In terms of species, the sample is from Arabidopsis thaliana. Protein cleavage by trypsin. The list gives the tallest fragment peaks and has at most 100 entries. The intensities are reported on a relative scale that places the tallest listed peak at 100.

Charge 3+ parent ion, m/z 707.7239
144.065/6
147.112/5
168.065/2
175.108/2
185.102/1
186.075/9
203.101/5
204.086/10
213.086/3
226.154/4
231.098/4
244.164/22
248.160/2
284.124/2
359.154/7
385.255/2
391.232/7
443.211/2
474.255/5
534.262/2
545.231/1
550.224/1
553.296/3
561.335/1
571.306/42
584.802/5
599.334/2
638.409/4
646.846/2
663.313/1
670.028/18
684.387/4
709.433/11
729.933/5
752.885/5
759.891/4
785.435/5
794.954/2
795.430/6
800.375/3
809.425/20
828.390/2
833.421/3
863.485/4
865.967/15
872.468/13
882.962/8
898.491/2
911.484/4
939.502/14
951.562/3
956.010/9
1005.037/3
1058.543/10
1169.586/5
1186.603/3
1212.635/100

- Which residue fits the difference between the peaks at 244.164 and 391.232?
  A residue mass of 147.068, that of phenylalanine (F), matches the observed gap of 147.068.

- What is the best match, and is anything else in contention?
  LPDAHEHITRPPPGVIFPK (confidence 99%)

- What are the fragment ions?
  m/z 147.112: y1
m/z 226.154: y2-H2O
m/z 244.164: y2
m/z 284.124: int. PDA
m/z 391.232: y3
m/z 534.262: b5
m/z 550.224: int. PDAHE
m/z 561.335: int. PPPGVI
m/z 599.334: y16+++
m/z 663.313: b6
m/z 670.028: y18+++
m/z 729.933: y13++
m/z 759.891: b14++
m/z 809.425: b15++
m/z 865.967: b16++
m/z 898.491: y16++
m/z 939.502: b17++
m/z 951.562: y9
m/z 956.010: y17++